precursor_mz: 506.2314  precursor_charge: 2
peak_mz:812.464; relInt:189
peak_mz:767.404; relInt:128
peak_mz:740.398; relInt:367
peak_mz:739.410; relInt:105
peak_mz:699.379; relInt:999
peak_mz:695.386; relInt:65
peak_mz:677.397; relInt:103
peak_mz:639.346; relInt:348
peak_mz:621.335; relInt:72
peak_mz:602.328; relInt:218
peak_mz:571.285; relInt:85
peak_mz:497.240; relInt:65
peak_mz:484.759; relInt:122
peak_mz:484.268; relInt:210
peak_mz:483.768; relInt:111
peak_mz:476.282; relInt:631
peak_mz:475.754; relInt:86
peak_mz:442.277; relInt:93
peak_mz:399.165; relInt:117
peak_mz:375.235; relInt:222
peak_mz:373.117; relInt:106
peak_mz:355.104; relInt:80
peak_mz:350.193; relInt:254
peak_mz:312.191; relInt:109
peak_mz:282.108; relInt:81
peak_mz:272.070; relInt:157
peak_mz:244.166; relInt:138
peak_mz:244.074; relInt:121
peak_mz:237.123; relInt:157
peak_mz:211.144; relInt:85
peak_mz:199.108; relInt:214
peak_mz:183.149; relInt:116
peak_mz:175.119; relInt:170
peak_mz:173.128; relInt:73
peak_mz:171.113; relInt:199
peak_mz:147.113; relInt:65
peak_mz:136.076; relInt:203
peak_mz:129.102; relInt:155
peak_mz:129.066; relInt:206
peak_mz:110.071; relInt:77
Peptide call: [-17.0265]-QC[+57.0215]TYTTVR - 99%
Chemical formula: C42H66N12O15S; Theoretical neutral mass: 1010.4491 Da; Error: -0.9 ppm; Matched intensity: 35%; Bond coverage: 5 of 7; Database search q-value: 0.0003; Protein: Mitochondrial dicarboxylate transporter (DIC1, Q06143); Location: 78-85; Taxon: Saccharomyces cerevisiae; Precursor neutral mass: 1010.448 Da
Peaks accounted for: 476.282: y4; 740.398: y6; 639.346: y5; 375.235: y3; 136.076: Y immonium; 175.119: y1; 272.070: b2; 244.074: a2; 373.117: b3; 355.104: b3-18; 621.335: y5-18

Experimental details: Source organism: Saccharomyces cerevisiae. The sample: material: mitochondria. Peptides were produced with trypsin as the protease. What were the spectra measured on? Orbitrap Exploris 480.